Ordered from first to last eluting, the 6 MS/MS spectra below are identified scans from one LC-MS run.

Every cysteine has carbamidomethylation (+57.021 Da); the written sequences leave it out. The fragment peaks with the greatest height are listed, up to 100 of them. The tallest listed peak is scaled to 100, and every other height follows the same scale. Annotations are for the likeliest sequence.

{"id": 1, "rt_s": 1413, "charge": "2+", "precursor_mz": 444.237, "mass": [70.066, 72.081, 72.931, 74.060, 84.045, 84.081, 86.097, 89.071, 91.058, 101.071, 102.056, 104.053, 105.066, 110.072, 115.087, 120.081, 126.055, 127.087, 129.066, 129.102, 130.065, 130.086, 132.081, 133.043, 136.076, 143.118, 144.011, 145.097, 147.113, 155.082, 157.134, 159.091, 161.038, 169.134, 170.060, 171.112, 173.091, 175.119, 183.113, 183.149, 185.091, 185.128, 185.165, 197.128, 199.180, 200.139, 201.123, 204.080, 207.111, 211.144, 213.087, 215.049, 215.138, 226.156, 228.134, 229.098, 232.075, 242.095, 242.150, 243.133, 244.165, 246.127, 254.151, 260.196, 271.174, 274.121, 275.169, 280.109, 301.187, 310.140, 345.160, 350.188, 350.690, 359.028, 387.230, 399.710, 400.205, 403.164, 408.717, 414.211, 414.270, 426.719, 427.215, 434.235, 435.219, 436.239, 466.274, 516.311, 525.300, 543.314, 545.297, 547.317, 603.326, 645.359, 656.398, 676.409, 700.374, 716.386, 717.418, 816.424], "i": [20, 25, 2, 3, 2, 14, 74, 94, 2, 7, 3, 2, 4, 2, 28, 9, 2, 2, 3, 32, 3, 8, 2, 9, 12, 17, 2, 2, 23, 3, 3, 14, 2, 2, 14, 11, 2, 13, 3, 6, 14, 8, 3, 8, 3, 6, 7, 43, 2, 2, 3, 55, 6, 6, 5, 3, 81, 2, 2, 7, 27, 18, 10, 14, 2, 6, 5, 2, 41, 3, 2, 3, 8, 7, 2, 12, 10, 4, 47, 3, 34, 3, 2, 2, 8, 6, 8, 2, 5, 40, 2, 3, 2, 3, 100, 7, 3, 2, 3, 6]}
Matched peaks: 70.066: imm(P) | 84.045: imm(E-H2O) | 84.081: imm(K-NH3) | 86.097: imm(L/I) | 102.056: imm(E) | 127.087: int. GP-CO | 129.102: y1-H2O | 130.086: y1-NH3 | 133.043: imm(C(cam)) | 143.118: int. LG-CO | 147.113: y1 | 155.082: int. GP | 171.112: int. LG | 204.080: a2 | 215.138: int. LE-CO | 226.156: y2-H2O | 232.075: b2 | 243.133: int. LE | 244.165: y2 | 246.127: int. CL-CO | 274.121: int. CL | 301.187: y3 | 345.160: b3 | 399.710: y7-H2O++ | 400.205: y7-NH3++ | 403.164: int. CLE | 408.717: y7++ | 414.270: y4 | 525.300: y5-H2O | 543.314: y5 | 656.398: y6 | 816.424: y7
Top hit: ACLELGPK
Chance of being right: 99%

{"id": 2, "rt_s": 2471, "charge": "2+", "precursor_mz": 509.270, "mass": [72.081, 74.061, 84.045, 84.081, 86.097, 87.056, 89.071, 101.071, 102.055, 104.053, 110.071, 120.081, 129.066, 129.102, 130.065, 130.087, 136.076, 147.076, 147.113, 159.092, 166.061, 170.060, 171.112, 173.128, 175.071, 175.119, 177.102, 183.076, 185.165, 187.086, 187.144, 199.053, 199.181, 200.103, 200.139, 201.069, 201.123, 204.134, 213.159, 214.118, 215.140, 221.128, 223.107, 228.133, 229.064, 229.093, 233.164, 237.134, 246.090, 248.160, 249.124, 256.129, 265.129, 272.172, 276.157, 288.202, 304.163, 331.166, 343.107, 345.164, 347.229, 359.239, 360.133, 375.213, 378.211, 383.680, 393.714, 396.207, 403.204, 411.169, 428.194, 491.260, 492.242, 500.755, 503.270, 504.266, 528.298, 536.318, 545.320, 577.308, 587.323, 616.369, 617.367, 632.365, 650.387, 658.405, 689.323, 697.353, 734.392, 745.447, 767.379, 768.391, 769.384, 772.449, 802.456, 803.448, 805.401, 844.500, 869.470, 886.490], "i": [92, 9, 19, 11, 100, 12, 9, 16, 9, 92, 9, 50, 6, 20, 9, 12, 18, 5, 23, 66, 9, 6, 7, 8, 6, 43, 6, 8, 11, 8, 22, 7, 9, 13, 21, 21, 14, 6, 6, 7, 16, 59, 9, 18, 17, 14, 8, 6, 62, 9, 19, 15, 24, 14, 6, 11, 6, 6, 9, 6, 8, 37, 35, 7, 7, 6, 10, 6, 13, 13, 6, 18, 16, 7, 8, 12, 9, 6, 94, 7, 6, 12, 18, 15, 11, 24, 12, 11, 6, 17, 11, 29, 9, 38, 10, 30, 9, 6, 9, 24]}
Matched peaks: 86.097: imm(L/I) | 87.056: imm(N) | 104.053: imm(M) | 159.092: imm(W) | 175.119: y1 | 229.064: b2-NH3 | 246.090: b2 | 288.202: y2 | 343.107: b3-NH3 | 359.239: y3 | 360.133: b3 | 378.211: y6-NH3++ | 500.755: parent-NH3++ | 528.298: y4-NH3 | 545.320: y4 | 658.405: y5 | 772.449: y6 | 869.470: y7-NH3 | 886.490: y7
Top hit: MNNIWALR
Chance of being right: 99%

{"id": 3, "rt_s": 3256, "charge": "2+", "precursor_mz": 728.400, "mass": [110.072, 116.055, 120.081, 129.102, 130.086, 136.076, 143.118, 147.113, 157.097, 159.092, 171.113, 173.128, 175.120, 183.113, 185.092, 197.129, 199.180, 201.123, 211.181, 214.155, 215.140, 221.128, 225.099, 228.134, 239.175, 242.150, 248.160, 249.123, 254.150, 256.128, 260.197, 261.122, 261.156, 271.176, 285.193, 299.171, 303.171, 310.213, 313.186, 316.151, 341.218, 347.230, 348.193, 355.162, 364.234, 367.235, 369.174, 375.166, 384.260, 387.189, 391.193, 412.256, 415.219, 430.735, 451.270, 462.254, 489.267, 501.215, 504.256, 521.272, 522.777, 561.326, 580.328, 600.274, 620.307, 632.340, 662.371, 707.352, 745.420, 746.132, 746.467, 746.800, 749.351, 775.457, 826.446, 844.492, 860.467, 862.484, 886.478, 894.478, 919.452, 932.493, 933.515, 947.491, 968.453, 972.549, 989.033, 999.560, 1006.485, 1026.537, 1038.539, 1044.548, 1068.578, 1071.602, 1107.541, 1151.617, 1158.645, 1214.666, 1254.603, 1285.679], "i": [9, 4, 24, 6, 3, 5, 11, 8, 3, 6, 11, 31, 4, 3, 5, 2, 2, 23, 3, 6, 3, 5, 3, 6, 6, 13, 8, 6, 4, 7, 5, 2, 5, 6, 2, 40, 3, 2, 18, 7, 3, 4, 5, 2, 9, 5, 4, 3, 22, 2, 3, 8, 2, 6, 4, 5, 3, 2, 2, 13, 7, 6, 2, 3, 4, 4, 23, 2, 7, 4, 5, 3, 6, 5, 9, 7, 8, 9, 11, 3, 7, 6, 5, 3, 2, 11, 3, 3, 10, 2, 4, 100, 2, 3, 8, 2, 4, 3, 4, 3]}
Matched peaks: 143.118: a2 | 159.092: imm(W) | 171.113: b2 | 175.120: y1 | 214.155: a3 | 228.134: int. VAG | 242.150: b3 | 271.176: a4 | 299.171: b4 | 341.218: int. VAGI | 375.166: int. TWS | 384.260: a5 | 412.256: b5 | 430.735: y7++ | 522.777: y9++ | 860.467: y7 | 947.491: y8 | 1026.537: y9-H2O | 1044.548: y9
Top hit: AVAGIPSPTITWSR
Chance of being right: 99%
Likely also present: GIFRPISDISESSSWPYNK/3 at m/z 728.36, with 147.113: y1 | 261.156: y2 | 521.272: y4 | 707.352: y5 | 886.478: b8 | 968.453: y8 | 999.560: b9

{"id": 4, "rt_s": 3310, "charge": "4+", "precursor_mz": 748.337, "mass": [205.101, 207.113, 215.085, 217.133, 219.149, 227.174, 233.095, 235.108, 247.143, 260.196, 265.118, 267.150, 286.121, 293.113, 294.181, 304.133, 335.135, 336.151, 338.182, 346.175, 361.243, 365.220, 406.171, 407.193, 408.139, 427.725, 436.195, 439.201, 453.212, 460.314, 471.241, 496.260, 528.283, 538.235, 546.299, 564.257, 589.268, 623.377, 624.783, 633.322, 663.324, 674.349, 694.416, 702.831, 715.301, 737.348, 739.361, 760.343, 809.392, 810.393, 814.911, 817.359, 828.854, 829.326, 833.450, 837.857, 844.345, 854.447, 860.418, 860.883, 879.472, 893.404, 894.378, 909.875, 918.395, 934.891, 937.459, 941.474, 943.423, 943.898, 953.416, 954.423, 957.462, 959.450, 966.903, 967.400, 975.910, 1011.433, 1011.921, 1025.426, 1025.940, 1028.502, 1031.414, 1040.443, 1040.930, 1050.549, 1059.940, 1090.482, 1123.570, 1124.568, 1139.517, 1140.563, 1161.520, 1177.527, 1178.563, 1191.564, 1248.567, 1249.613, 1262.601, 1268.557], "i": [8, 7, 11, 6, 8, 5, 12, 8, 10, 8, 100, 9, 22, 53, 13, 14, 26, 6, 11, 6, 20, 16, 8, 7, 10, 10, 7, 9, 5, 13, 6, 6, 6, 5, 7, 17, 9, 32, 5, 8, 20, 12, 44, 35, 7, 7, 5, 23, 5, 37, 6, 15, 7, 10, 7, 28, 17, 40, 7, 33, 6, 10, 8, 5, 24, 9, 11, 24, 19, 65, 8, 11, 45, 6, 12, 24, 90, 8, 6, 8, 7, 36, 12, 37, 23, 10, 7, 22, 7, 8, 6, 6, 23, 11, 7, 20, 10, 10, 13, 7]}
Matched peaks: 217.133: a2 | 260.196: y2 | 346.175: b3 | 361.243: y3 | 427.725: y7++ | 460.314: y4 | 471.241: y8++ | 528.283: b5-H2O | 546.299: b5 | 623.377: y5 | 674.349: b6 | 694.416: y6 | 828.854: b16-H2O++ | 837.857: b16++ | 854.447: y7 | 860.418: b8 | 934.891: b18-H2O++ | 941.474: y8 | 943.898: b18++ | 1025.426: b19++ | 1059.940: b20-H2O++
Top hit: FPTSLQADGSDAMHTDPDYSCAYVTIK
Chance of being right: 99%

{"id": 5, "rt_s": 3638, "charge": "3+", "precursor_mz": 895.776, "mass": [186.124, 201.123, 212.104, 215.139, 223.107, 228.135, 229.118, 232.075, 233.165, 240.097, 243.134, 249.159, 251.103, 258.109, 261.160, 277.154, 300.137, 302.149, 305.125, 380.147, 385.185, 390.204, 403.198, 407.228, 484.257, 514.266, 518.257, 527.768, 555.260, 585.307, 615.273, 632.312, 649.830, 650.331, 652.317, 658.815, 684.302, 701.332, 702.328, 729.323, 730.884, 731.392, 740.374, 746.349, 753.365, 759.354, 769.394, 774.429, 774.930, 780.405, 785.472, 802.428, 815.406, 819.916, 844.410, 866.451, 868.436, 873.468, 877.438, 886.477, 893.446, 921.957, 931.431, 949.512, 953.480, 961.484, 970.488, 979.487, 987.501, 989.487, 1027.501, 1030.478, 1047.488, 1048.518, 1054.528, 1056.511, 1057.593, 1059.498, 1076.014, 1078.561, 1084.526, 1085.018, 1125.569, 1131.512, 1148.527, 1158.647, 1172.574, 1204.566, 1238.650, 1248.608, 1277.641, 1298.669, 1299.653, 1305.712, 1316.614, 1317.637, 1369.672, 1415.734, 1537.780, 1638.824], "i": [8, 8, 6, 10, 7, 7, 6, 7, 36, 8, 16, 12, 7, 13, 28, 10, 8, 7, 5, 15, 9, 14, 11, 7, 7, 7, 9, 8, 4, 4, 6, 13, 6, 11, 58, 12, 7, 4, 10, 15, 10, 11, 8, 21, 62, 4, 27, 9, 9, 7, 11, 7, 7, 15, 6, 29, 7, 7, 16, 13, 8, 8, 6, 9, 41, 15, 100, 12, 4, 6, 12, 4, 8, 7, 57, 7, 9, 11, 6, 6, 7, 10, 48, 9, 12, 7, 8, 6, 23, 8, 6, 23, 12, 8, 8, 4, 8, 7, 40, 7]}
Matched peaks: 201.123: int. SI | 212.104: int. NP | 215.139: int. IT | 233.165: a2 | 240.097: int. EQ-H2O | 243.134: int. LE | 258.109: int. EQ | 261.160: b2 | 300.137: int. PAM | 302.149: int. PGF | 390.204: b3 | 403.198: int. PGFT | 484.257: int. PAMLA | 518.257: b4 | 527.768: y9++ | 555.260: y4 | 585.307: int. PAMLAT | 615.273: b5-NH3 | 632.312: b5 | 652.317: y5 | 729.323: b6-NH3 | 746.349: b6 | 753.365: y6 | 769.394: y14++ | 819.916: y15++ | 866.451: y7 | 893.446: y16++ | 921.957: y17++ | 953.480: y8 | 961.484: y18-H2O++ | 970.488: y18++ | 1027.501: y19++ | 1030.478: b9-NH3 | 1047.488: b9 | 1054.528: y9 | 1076.014: y20-NH3++ | 1084.526: y20++ | 1085.018: y20++ iso1 | 1125.569: y10 | 1131.512: b10-NH3 | 1148.527: b10 | 1204.566: y22-NH3++ | 1238.650: y11 | 1316.614: b12 | 1369.672: y12 | 1537.780: y14 | 1638.824: y15
Top hit: FLEQNNPGFTPAMLATSITPNHER
Chance of being right: 99%

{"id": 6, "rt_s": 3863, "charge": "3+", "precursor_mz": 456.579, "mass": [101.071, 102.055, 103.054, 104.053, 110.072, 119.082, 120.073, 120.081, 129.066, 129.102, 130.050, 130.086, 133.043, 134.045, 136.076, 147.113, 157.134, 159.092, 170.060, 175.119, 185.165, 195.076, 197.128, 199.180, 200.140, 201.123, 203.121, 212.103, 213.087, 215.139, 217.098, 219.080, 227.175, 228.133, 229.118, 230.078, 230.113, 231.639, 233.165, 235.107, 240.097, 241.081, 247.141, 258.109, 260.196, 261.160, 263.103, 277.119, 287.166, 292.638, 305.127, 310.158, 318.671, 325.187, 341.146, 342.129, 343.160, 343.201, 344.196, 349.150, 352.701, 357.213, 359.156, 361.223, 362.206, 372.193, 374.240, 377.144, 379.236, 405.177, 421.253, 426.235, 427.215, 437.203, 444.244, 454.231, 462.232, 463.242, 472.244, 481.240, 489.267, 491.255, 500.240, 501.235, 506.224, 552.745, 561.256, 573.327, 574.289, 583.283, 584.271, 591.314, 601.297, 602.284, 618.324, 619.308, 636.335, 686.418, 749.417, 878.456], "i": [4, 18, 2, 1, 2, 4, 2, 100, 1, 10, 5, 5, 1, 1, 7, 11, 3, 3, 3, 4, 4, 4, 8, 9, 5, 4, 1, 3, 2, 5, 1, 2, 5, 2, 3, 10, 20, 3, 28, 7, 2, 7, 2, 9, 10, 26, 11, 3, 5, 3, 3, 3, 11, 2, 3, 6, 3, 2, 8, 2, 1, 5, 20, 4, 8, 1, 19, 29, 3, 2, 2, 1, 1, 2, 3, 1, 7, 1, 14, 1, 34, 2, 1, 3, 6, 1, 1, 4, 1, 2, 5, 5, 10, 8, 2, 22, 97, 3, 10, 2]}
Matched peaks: 101.071: imm(Q) | 102.055: imm(E) | 120.081: imm(F) | 129.102: y1-H2O | 130.086: y1-NH3 | 147.113: y1 | 197.128: int. LT-H2O | 200.140: int. NL-CO | 212.103: int. TQ-H2O | 215.139: int. LT | 228.133: int. NL | 230.078: int. DN | 230.113: int. TQ | 233.165: a2 | 235.107: int. FD-CO | 240.097: int. QE-H2O | 258.109: int. QE | 260.196: y2 | 261.160: b2 | 263.103: int. FD | 310.158: y5-NH3++ | 318.671: y5++ | 325.187: int. LTQ-H2O | 341.146: int. TQE-H2O | 343.160: int. DNL | 343.201: int. LTQ | 344.196: b3-H2O | 357.213: y3-NH3 | 359.156: int. TQE | 362.206: b3 | 374.240: y3 | 377.144: int. FDN | 472.244: y4-NH3 | 489.267: y4 | 591.314: a5 | 601.297: b5-H2O | 602.284: b5-NH3 | 618.324: y5-H2O | 619.308: b5 | 636.335: y5 | 749.417: y6 | 878.456: y7
Top hit: FLTQEIFDNLK
Chance of being right: 99%

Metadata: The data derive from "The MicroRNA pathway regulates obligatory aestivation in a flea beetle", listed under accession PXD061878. The sample was sourced from Psylliodes chrysocephalus. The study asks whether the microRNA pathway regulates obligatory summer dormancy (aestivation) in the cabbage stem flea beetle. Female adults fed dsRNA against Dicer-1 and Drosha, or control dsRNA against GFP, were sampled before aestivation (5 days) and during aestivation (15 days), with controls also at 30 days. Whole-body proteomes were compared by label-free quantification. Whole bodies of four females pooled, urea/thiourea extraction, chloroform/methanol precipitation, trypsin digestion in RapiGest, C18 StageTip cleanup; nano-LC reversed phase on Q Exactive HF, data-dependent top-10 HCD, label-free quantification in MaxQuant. Enzymatic digestion was performed using trypsin. The peptide ions were fragmented by HCD.